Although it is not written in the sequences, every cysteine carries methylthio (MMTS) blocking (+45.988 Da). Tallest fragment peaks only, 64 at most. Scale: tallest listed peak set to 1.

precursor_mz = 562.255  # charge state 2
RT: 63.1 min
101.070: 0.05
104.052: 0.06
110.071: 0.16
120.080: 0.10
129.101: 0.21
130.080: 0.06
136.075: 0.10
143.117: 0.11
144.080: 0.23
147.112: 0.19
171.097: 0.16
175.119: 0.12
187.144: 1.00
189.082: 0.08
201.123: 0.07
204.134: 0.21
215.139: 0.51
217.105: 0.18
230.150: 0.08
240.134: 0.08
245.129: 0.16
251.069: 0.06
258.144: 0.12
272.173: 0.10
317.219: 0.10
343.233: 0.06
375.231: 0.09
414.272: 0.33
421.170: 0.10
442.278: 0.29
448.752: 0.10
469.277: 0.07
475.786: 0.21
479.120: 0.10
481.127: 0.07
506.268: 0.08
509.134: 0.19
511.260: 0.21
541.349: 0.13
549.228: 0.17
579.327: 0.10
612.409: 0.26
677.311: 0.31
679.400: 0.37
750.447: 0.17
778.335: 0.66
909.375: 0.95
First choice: TLMTQQCPR, near certain
PTMs: only the fixed ones; Calculated mass: 1122.4984 Da; Cleavages seen: 6 of 8; Observed mass: 1122.495 Da
Fragment annotation:
101.070: 0.05 immonium Q
104.052: 0.06 immonium M
110.071: 0.16 unassigned
120.080: 0.10 unassigned
129.101: 0.21 unassigned
130.080: 0.06 unassigned
136.075: 0.10 unassigned
143.117: 0.11 unassigned
144.080: 0.23 unassigned
147.112: 0.19 unassigned
171.097: 0.16 unassigned
175.119: 0.12 y1
187.144: 1.00 a2
189.082: 0.08 unassigned
201.123: 0.07 unassigned
204.134: 0.21 unassigned
215.139: 0.51 b2
217.105: 0.18 unassigned
230.150: 0.08 unassigned
240.134: 0.08 unassigned
245.129: 0.16 unassigned
251.069: 0.06 unassigned
258.144: 0.12 unassigned
272.173: 0.10 y2
317.219: 0.10 unassigned
343.233: 0.06 unassigned
375.231: 0.09 unassigned
414.272: 0.33 unassigned
421.170: 0.10 y3
442.278: 0.29 unassigned
448.752: 0.10 unassigned
469.277: 0.07 unassigned
475.786: 0.21 unassigned
479.120: 0.10 unassigned
481.127: 0.07 unassigned
506.268: 0.08 unassigned
509.134: 0.19 unassigned
511.260: 0.21 unassigned
541.349: 0.13 unassigned
549.228: 0.17 y4
579.327: 0.10 unassigned
612.409: 0.26 unassigned
677.311: 0.31 unassigned
679.400: 0.37 unassigned
750.447: 0.17 unassigned
778.335: 0.66 y6
909.375: 0.95 y7

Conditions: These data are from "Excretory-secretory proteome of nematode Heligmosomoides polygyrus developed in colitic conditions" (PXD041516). This sample is of Heligmosomoides polygyrus bakeri origin. The protein sample was treated with trypsin for digestion. Instrument for these spectra: LTQ Orbitrap Elite.